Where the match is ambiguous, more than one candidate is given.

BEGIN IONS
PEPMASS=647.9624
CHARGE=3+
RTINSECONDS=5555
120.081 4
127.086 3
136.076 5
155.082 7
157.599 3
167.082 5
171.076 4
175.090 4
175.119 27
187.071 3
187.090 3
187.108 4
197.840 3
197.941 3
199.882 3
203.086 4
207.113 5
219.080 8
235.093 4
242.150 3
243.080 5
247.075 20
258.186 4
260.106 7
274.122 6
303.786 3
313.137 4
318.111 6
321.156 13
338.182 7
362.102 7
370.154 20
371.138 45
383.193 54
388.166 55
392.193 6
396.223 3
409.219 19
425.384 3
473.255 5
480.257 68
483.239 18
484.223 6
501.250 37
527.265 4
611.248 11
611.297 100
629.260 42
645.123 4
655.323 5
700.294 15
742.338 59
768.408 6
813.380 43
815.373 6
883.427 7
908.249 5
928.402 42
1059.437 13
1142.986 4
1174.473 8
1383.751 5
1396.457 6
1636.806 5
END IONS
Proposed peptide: QMQIPGLDMDAMMAAYR
ID confidence: 99%
Alternative assignments: none in contention
PTMs: none; Monoisotopic mass: 1940.8617 Da; Explained intensity: 87%; Taxon: Candidatus Thiodictyon; Observed mass: 1940.865 Da; Order not shown by the fragments: Q1-M2, P5-G6
Peaks accounted for:
y5 611.297
y4 480.257
y6 742.338
b3 388.166
internal-PGLD 383.193
b3-NH3 371.138
y7 813.380
internal-PGLDMD 629.260
y8 928.402
b4 501.250
y1 175.119
b3-H2O 370.154
internal-DM 247.075
y3 409.219
b4-H2O 483.239
y2-NH3 321.156
y9 1059.437
internal-DM-CO 219.080
y10 1174.473
b8 883.427
internal-DMD 362.102
b2 260.106
internal-PG 155.082
y2 338.182
b4-NH3 484.223
y3-NH3 392.193
b7 768.408
internal-MDA 318.111
internal-MAA 274.122
b2-NH3 243.080
a4 473.255
b6 655.323
imm. Y 136.076
internal-AM-CO 175.090
internal-AM 203.086
internal-DA 187.071
internal-QI 242.150
internal-QIPG 396.223
internal-PG-CO 127.086

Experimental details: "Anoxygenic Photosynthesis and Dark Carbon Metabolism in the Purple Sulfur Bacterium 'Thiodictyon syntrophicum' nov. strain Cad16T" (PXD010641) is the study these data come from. The sample analysed here came from Candidatus Thiodictyon syntrophicum str. Cad16. Purple sulfur bacterium str. Cad16T cultures were incubated in dialysis bags in the Lake Cadagno chemocline for three months. Samples were taken during day (light) and night (dark) to compare the proteome by label-free quantitative proteomics. Sample details: strain: Cad16T; genome: GCA_002813775.1; material: cells from in situ dialysis bag culture; medium: autotrophic Pfennig's medium II; setting: Lake Cadagno chemocline, in situ. The sample was digested using trypsin. Data were collected with HCD fragmentation on Q Exactive.